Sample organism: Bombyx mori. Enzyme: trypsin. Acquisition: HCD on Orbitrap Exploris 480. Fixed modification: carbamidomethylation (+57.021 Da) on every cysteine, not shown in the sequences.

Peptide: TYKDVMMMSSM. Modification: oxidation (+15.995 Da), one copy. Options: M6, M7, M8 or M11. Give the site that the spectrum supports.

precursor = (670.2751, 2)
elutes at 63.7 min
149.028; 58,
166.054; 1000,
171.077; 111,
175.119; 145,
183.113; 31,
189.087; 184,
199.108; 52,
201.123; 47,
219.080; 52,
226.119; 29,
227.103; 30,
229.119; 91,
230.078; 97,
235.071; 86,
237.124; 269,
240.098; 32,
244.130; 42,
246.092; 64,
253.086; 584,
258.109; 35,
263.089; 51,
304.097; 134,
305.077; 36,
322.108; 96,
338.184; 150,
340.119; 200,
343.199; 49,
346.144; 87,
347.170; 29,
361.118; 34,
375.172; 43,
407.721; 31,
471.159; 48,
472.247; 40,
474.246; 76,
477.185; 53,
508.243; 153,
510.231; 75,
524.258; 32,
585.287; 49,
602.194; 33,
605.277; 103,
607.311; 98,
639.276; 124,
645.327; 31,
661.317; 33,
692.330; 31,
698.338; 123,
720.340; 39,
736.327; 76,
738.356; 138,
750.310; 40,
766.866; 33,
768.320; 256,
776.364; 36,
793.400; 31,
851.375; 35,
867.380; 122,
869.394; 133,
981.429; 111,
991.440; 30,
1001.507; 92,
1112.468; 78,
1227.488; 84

So it is M11: TYKDVMMMSSM(ox). The modification must be on M11, not on M8, to fit y1 at 166.054, y2 at 253.086 and y3 at 340.119. Ion evidence (y1 at 166.054, y2 at 253.086 and y3 at 340.119) fits M11, not M7. Localization to M11 is in line with y1 at 166.054, y2 at 253.086 and y3 at 340.119; localization to M6 is not.

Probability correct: 0.99
Assigned peaks:
y1: 166.054
y2-CH4SO: 189.087
int MS: 219.080
a2: 237.124
int KD: 244.130
y2: 253.086
int MM: 263.089
y3-H2O: 322.108
y3: 340.119
int KDV: 343.199
int DVM: 346.144
y4: 471.159
int DVMM: 477.185
b4: 508.243
b5: 607.311
b6-H2O: 720.340
b6: 738.356
b7-H2O: 851.375
b7: 869.394